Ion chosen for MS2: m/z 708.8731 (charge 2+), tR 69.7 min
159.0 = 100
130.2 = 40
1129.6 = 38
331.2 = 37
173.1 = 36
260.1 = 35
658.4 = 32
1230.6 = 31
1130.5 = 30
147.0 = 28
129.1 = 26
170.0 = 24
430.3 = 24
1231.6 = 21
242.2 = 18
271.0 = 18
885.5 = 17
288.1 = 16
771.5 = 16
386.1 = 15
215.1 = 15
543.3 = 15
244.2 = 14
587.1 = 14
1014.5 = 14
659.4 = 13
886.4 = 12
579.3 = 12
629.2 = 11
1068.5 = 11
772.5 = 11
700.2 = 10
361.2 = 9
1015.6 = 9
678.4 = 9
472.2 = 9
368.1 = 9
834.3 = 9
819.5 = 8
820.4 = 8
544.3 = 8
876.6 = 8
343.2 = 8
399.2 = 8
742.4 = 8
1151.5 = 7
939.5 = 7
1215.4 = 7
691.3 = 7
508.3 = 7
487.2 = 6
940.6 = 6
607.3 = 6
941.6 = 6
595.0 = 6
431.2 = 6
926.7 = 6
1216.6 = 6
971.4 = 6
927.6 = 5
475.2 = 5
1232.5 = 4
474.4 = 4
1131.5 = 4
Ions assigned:
| m/z | ion |
|---|---|
| 147.0 | y1 +K |
| 331.2 | y3 +AL |
| 430.3 | y4 +V |
| 543.3 | y5 +I |
| 658.4 | y6 +D |
| 771.5 | y7 +I |
| 885.5 | y8 +N |
| 1014.5 | y9 +E |
| 1129.6 | y10 +D |
| 1230.6 | y11 +T |
| 288.1 | b2 +WT |
| 129.1 | y1-H2O |
| 242.2 | y2-H2O |
| 271.0 | b2-NH3 |
| 629.2 | b5-NH3 |
| 1068.5 | b9-H2O |
| 260.1 | y2 or a2 |
| 386.1 | y7^2 or b3-NH3 |
| 431.2 | y4 13C |
| 659.4 | y6 13C |
| 886.4 | y8 13C |
| 1015.6 | y9 13C |
| 1130.5 | y10 13C |
| 1231.6 | y11 13C |
Top candidate: WTDENIDIVALK
ID confidence: near certain
Modifications: none
Chemical formula: C64H101N15O21
Calculated monoisotopic mass: 1415.7296 Da
Mass error: +1.4 ppm
Share of listed intensity explained: 50%
Backbone bonds with an ion: 10 of 11
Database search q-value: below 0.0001
Order taken from the database: A10-L11

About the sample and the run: The sample derives from Xenopus laevis. Digested with trypsin. Instrument = Orbitrap Fusion; fragmentation = HCD. The fragment scans are low resolution (about ±0.5 m/z).